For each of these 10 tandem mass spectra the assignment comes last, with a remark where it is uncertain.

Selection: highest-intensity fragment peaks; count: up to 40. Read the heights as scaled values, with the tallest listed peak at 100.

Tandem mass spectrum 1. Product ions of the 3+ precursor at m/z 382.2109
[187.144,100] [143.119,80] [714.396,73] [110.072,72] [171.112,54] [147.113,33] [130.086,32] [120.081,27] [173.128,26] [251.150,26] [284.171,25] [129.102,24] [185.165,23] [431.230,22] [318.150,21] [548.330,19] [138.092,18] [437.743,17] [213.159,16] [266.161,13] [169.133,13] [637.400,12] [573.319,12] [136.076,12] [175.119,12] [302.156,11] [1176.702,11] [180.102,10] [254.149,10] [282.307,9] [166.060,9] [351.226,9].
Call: IGIM[Oxidation]PGYIHK
Confidence: 90%
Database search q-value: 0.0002
Explained peaks: 143.119 is a(2) | 714.396 is y(6) | 110.072 is Imm-H | 171.112 is b(2) | 147.113 is y(1) | 130.086 is y(1)-NH3 | 251.150 is internal IH | 284.171 is y(2) | 129.102 is y(1)-H2O | 431.230 is b(4) | 318.150 is internal GIM[Oxidation] | 266.161 is y(2)-H2O | 136.076 is Imm-Y

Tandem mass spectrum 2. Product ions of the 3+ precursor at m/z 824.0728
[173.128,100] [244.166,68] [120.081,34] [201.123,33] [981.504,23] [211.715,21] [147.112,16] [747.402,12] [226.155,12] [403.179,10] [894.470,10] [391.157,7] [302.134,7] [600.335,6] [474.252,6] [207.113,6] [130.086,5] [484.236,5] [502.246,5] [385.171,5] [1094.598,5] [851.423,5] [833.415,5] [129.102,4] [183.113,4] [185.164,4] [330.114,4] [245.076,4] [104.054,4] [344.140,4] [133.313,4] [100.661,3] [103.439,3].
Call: SISDVLDMTVEDALSFFENIPK
Confidence: 90%
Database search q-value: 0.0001
Explained peaks: 173.128 is a(2) | 244.166 is y(2) | 120.081 is Imm-F | 201.123 is b(2) | 981.504 is y(8) | 147.112 is y(1) | 747.402 is y(6) | 226.155 is y(2)-H2O | 403.179 is b(4) | 894.470 is y(7) | 302.134 is internal SDV | 600.335 is y(5) | 474.252 is a(5) | 130.086 is y(1)-NH3 | 484.236 is b(5)-H2O | 502.246 is b(5) | 385.171 is b(4)-H2O | 129.102 is y(1)-H2O | 183.113 is b(2)-H2O | 245.076 is internal ED | 104.054 is Imm-M

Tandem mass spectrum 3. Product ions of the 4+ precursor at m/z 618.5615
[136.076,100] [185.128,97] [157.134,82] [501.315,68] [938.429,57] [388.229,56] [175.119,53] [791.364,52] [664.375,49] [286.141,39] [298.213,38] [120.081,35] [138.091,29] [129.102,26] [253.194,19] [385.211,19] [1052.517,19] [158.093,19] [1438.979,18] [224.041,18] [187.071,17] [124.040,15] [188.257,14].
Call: DAVVVADRHESGDASINAYLVNR
Confidence: 90%
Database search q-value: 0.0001
Explained peaks: 136.076 is Imm-Y | 501.315 is y(4) | 388.229 is y(3) | 175.119 is y(1) | 664.375 is y(5) | 286.141 is b(3) | 298.213 is internal VVV | 385.211 is b(4) | 158.093 is y(1)-NH3 | 187.071 is b(2)

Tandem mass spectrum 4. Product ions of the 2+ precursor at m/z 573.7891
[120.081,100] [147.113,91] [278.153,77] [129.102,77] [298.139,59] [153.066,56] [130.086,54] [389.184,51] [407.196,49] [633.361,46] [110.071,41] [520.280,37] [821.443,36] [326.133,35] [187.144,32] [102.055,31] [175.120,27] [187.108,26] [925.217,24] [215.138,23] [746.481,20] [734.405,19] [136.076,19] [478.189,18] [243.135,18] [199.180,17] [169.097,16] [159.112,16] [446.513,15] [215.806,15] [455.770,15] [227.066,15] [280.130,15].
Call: [Gln->pyro-Glu]-QDVSTLIEMK
Confidence: 99%
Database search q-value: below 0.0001
Explained peaks: 147.113 is y(1) | 278.153 is y(2) | 129.102 is y(1)-H2O | 298.139 is a(3) | 130.086 is y(1)-NH3 | 389.184 is y(3)-H2O | 407.196 is y(3) | 633.361 is y(5) | 520.280 is y(4) | 821.443 is y(7) | 326.133 is b(3) | 187.144 is internal TL-CO | 102.055 is Imm-E | 187.108 is internal VS | 215.138 is internal TL | 734.405 is y(6) | 243.135 is internal IE | 169.097 is internal VS-H2O | 159.112 is internal VS-CO | 227.066 is b(2)

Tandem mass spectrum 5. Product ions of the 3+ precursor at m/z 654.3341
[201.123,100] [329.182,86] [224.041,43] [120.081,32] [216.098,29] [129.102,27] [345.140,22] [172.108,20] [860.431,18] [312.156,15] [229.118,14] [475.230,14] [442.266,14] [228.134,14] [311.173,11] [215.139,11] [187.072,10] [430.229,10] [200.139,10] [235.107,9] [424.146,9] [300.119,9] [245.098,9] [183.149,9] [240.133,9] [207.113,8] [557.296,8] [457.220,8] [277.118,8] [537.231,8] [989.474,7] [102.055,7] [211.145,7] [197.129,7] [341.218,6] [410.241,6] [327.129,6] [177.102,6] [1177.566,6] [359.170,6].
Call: QAGFAPLVSTEGEDLDAIK
Confidence: 60%
Explained peaks: 329.182 is y(6)-NH3²⁺ | 120.081 is Imm-F | 129.102 is y(1)-H2O | 172.108 is a(2) | 860.431 is y(8) | 475.230 is b(5) | 457.220 is b(5)-H2O | 989.474 is y(9) | 102.055 is Imm-E | 1177.566 is y(11)

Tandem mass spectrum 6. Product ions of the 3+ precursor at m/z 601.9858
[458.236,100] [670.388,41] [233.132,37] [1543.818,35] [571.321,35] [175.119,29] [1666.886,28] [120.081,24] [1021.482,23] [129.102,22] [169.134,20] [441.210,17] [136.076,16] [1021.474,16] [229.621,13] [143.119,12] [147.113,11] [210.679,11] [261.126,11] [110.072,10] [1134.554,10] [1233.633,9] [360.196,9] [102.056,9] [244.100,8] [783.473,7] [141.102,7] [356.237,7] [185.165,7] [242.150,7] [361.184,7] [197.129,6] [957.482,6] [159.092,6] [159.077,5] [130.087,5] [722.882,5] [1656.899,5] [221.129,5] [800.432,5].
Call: M[Oxidation]LVDRFNELVIPGER
Confidence: 99%
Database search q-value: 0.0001
Explained peaks: 458.236 is y(4) | 670.388 is y(6) | 233.132 is a(2) | 1543.818 is y(13) | 571.321 is y(5) | 175.119 is y(1) | 120.081 is Imm-F | 441.210 is y(4)-NH3 | 1021.474 is b(8) | 229.621 is y(4)²⁺ | 261.126 is b(2) | 1134.554 is b(9) | 1233.633 is b(10) | 360.196 is b(3) | 102.056 is Imm-E | 783.473 is y(7) | 361.184 is y(3) | 197.129 is b(2)-CH4SO | 957.482 is b(8)-CH4SO | 722.882 is y(12)²⁺ | 1656.899 is y(14)

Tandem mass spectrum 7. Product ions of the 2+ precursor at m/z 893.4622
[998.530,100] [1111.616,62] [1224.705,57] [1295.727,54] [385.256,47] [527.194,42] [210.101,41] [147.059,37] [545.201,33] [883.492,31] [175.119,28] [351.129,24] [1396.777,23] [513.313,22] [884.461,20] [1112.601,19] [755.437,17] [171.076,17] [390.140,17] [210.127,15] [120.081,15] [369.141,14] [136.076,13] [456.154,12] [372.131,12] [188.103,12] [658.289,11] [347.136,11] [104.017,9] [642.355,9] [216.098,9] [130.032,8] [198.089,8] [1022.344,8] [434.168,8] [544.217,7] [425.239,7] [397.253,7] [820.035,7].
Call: QSC[+71.0371]TALIDQLEQPIR
Confidence: 90%
Explained peaks: 998.530 is y(8) | 1111.616 is y(9) | 1224.705 is y(10) | 1295.727 is y(11) | 385.256 is y(3) | 545.201 is b(5)-NH3 | 883.492 is y(7) | 175.119 is y(1) | 1396.777 is y(12) | 513.313 is y(4) | 884.461 is parent-H2O²⁺ | 755.437 is y(6) | 390.140 is b(3) | 372.131 is b(3)-H2O | 188.103 is a(2) | 658.289 is b(6)-NH3 | 347.136 is internal C[+71.0371]TA | 642.355 is y(5) | 216.098 is b(2) | 198.089 is b(2)-H2O | 434.168 is internal SC[+71.0371]TA | 544.217 is b(5)-H2O

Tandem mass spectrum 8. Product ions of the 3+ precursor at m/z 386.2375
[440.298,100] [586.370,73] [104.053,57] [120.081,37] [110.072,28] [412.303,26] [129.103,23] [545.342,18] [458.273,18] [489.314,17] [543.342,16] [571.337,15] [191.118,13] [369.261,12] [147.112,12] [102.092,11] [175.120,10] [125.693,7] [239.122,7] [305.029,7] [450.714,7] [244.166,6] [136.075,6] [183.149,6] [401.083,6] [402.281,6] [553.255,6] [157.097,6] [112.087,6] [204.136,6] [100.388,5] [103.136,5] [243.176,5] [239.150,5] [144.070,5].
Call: RVIAMPSVRK
Confidence: 99%
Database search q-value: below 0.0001
Explained peaks: 440.298 is b(4) | 586.370 is y(5) | 104.053 is Imm-M | 120.081 is b(2)-NH3²⁺ | 412.303 is a(4) | 129.103 is y(1)-H2O | 489.314 is y(4) | 543.342 is a(5) | 571.337 is b(5) | 369.261 is b(3) | 147.112 is y(1) | 402.281 is y(3) | 112.087 is Imm-R-NH3 | 239.150 is b(2)-NH3

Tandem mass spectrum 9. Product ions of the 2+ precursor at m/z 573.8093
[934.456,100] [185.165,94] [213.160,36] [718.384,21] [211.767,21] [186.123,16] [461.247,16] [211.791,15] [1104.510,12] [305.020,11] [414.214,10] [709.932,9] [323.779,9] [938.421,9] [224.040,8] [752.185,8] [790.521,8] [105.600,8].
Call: IVSESGIGAGTR
Confidence: 90%
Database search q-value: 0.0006
Explained peaks: 934.456 is y(10) | 185.165 is a(2) | 213.160 is b(2) | 718.384 is y(8) | 461.247 is y(5)

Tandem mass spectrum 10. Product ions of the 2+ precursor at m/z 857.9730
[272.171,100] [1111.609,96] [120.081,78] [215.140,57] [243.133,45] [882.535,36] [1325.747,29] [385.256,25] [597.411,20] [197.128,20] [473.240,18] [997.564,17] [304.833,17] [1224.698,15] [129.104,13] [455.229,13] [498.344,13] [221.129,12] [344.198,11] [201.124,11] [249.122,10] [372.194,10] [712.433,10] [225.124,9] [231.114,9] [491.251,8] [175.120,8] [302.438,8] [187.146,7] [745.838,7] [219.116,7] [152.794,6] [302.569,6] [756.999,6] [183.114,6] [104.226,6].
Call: ELFTLNDGLDVLIPR
Confidence: 99%
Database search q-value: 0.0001
Explained peaks: 272.171 is y(2) | 1111.609 is y(10) | 120.081 is Imm-F | 215.140 is a(2) | 243.133 is b(2) | 882.535 is y(8) | 1325.747 is y(12) | 385.256 is y(3) | 597.411 is y(5) | 473.240 is b(4)-H2O | 997.564 is y(9) | 1224.698 is y(11) | 498.344 is y(4) | 221.129 is internal FT-CO | 249.122 is internal FT | 372.194 is b(3)-H2O | 712.433 is y(6) | 225.124 is b(2)-H2O | 231.114 is internal FT-H2O | 491.251 is b(4) | 175.120 is y(1)

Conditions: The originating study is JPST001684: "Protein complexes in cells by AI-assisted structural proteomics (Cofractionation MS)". The sample material stems from Bacillus subtilis subsp. subtilis str. 168. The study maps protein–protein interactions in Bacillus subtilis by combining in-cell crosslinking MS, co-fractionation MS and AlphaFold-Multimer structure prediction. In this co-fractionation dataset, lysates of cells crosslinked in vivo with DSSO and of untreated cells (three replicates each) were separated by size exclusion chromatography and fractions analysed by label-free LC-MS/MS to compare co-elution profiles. The proteins had been digested by trypsin. Data were collected on Q Exactive.